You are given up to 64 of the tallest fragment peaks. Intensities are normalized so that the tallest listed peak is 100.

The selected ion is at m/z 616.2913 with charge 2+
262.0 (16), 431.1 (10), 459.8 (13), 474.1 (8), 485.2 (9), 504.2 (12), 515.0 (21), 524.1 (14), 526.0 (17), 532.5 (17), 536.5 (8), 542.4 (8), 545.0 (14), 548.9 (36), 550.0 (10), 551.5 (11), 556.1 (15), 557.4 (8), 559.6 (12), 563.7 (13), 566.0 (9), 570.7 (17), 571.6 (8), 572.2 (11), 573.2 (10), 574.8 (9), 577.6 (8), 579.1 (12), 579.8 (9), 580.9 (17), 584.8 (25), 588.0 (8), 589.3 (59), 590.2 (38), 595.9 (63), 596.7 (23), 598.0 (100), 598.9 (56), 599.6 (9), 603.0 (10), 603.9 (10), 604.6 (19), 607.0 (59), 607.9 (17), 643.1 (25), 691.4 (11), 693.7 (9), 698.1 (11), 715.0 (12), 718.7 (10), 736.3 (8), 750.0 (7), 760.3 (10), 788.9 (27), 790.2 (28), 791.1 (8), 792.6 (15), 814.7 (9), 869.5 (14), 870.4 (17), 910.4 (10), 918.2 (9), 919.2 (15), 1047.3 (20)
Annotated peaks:
459.8 y7²⁺
524.1 y8²⁺
556.1 y4
559.6 y9²⁺
589.3 b5
607.0 p-H2O²⁺
643.1 y5
790.2 y6
791.1 y6+i
910.4 b8
918.2 y7
1047.3 y8
Best candidate: IAEQFSSM(+15.99)FR (prob. 99%)
Mods: oxidation on M8
Formula: C54H82N14O17S
Calculated monoisotopic mass: 1230.5703 Da
Bonds covered: 7 of 9
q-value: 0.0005
Precursor neutral mass: 1230.568 Da

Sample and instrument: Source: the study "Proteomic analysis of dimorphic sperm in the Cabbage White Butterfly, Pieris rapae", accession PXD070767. Sample source (organism): Pieris rapae rapae. Protein digestion was performed with trypsin. Instrument used: Orbitrap Fusion Lumos. Fragmentation used: CID. Fragments were measured at unit resolution, so match them within 0.5 m/z.